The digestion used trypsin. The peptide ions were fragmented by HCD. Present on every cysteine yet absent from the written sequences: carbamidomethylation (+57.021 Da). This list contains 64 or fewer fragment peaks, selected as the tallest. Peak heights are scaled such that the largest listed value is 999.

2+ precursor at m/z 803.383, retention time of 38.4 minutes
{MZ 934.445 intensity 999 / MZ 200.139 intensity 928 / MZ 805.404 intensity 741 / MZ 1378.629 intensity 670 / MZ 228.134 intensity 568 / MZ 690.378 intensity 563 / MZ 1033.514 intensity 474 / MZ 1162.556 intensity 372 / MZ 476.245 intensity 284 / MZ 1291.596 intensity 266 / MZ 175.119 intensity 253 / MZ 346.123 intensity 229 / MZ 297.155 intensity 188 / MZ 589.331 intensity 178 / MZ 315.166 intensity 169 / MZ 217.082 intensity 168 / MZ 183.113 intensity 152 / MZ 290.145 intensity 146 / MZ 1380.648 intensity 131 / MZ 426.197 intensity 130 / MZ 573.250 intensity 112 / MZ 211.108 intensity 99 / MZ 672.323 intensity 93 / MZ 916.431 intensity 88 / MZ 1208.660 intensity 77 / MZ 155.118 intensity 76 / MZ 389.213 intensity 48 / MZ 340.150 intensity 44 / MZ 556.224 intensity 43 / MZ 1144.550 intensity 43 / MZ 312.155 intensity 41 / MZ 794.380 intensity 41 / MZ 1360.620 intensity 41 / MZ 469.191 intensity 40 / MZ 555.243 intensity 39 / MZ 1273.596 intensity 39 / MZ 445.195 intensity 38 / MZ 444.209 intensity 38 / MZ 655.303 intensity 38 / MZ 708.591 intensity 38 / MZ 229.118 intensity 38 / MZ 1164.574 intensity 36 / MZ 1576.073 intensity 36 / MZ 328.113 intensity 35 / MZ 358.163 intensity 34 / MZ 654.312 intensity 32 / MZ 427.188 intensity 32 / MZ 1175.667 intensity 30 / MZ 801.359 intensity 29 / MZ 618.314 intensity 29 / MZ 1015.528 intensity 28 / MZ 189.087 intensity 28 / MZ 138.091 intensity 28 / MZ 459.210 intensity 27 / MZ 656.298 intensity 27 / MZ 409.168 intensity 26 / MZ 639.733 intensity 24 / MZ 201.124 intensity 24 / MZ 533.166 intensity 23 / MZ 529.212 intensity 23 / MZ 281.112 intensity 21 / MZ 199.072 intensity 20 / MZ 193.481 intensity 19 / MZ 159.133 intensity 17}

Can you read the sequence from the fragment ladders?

The 2+ precursor ion, m/z 803.383, has neutral mass 1604.751 Da.

Reading the y ions from the C-terminus, with water plus a proton (19.018) as the start:
y1 175.119: +156.101 = R
y2 290.145: +115.026 = D
y3 389.213: +99.068 = V
y4 476.245: +87.032 = S
y5 589.331: +113.086 = L/I
y6 690.378: +101.047 = T
y7 805.404: +115.026 = possibly D
y8 934.445: +129.041 = E
y9 1033.514: +99.069 = V
y10 1162.556: +129.042 = E
y11 1291.596: +129.040 = E
y12 1378.629: +87.033 = S
Going from the last y ion to the whole peptide (MH+): 227.13 = possibly A + R, or L/I + N, or Q + V (order not shown)

b series from the N-terminal end, starting value H+ (1.007):
b2 228.134: +227.127 = possibly A + R, or L/I + N, or Q + V (order not shown)
b3 315.166: +87.032 = S
b4 444.209: +129.043 = E
b5 573.250: +129.041 = E
b6 672.323: +99.073 = V
b7 801.359: +129.036 = E

What the steps support is (227.127 Da)SEEVE(115.026 Da)TLSVDR; they leave the rest open. L stands for leucine or isoleucine, which have the same mass.

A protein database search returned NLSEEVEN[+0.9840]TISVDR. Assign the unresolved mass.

NL weighs 227.127, for the gap of 227.127.
N[+0.9840] weighs 115.027, for the gap of 115.026.
Peptide mass: 1604.753 Da (calculated).

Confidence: firm, 99%
Annotated peaks: {"y8": 934.445, "a2": 200.139, "y7": 805.404, "y12": 1378.629, "b2": 228.134, "y6": 690.378, "y9": 1033.514, "y10": 1162.556, "y4": 476.245, "y11": 1291.596, "y1": 175.119, "SEE internal": 346.123, "b3-H2O": 297.155, "y5": 589.331, "b3": 315.166, "SE internal": 217.082, "LS-H2O internal": 183.113, "y2": 290.145, "b4-H2O": 426.197, "b5": 573.250, "b2-NH3": 211.108, "b6": 672.323, "y8-H2O": 916.431, "y3": 389.213, "EEV-H2O internal": 340.150, "b5-NH3": 556.224, "y10-H2O": 1144.550, "p-H2O^2": 794.380, "y12-H2O": 1360.620, "b5-H2O": 555.243, "y11-H2O": 1273.596, "SEEV internal": 445.195, "b4": 444.209, "EV internal": 229.118, "SEE-H2O internal": 328.113, "EEV internal": 358.163, "b6-H2O": 654.312, "b7": 801.359, "SE-CO internal": 189.087, "y8-NH3^2": 459.210, "LS internal": 201.124, "SE-H2O internal": 199.072}